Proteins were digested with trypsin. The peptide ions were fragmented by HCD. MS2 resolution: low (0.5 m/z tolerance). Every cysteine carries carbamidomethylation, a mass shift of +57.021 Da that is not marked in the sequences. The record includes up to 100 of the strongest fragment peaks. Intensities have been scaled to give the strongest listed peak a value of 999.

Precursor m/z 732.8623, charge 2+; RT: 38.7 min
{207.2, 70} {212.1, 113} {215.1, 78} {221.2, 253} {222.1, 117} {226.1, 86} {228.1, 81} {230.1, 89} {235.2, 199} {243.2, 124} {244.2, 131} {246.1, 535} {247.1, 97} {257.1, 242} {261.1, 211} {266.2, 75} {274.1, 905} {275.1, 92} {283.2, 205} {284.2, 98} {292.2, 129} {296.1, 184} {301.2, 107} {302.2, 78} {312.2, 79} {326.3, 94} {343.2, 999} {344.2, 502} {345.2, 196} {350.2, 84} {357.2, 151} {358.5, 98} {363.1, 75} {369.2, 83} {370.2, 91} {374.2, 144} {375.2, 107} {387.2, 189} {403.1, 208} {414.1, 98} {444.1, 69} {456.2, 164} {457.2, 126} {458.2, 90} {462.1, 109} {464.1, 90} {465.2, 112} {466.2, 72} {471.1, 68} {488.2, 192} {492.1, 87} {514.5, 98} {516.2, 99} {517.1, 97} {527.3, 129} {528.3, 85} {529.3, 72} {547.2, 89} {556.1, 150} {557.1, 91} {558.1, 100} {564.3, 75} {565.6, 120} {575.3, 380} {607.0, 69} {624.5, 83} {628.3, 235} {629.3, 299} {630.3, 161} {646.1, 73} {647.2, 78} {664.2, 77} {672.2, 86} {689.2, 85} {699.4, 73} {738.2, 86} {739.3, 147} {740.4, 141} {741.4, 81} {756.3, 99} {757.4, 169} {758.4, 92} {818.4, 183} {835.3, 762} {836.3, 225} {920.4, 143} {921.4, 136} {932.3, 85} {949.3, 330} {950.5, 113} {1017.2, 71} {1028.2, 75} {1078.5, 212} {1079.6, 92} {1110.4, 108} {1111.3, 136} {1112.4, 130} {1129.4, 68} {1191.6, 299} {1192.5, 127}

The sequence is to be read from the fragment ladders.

Precursor m/z 732.8623, charge 2+, neutral mass 1463.710 Da.

The y ladder begins at 19.018 (water plus a proton) and is read from the C-terminus:
y2 261.1: +242.1 = a mass that would fit E + L/I, or K/Q + N
y3 374.2: +113.1 = L/I
y4 488.2: +114.0 = N
y5 575.3: +87.1 = S
y6 738.2: +162.9 = Y
y7 835.3: +97.1 = P
y8 949.3: +114.0 = N
y9 1078.5: +129.2 = E
y10 1191.6: +113.1 = L/I
MH+ - last y ion: 273.1 = a mass that would fit C(+57.02) + L/I, or S + W

Reading from the N-terminal end, the b series starts at a proton (1.007):
b2 274.1: +273.1 = a mass that would fit C(+57.02) + L/I, or S + W
b3 387.2: +113.1 = L/I
b4 516.2: +129.0 = E

So far the sequence reads [gap 273.1]LENPYSNL[gap 242.1], with masses in place of the unread parts. Each L may be isoleucine.

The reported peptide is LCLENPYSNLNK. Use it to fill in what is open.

- LC[Carbamidomethyl]: calculated 273.115, observed 273.1
- NK: calculated 242.138, observed 242.1
Total: 1463.708 Da calculated, 1463.710 Da from the precursor.

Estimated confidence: almost certain
Fragment annotation: 261.1 y2; 374.2 y3; 488.2 y4; 575.3 y5; 738.2 y6; 835.3 y7; 949.3 y8; 1078.5 y9; 1191.6 y10; 274.1 b2; 387.2 b3; 516.2 b4; 243.2 y2-H2O; 357.2 y3-NH3; 818.4 y7-NH3; 369.2 b3-H2O; 246.1 a2; 699.4 a6; 836.3 y7 iso1; 950.5 y8 iso1; 1079.6 y9 iso1; 1192.5 y10 iso1